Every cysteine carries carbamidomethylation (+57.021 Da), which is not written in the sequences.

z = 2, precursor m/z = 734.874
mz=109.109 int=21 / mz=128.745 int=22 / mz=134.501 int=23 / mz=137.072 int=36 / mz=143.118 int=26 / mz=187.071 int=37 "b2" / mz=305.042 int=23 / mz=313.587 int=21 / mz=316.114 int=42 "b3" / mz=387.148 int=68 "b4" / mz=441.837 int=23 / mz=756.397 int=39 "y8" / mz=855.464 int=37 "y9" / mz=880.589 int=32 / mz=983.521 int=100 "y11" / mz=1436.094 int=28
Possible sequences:
* ADEAVGAVADAAGVPR (prob. 0.90)
Elemental formula: C61H101N19O23
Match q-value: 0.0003
Organism: Physcomitrium patens
Precursor neutral mass: 1467.733 Da
Order not shown by the fragments: A1-D2, G6-A7, A9-R16

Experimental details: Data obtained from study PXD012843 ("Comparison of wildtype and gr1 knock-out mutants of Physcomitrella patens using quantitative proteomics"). The sample was obtained from Physcomitrium patens. Digest: trypsin. The peptide ions were fragmented by HCD; the mass spectrometer was Q Exactive.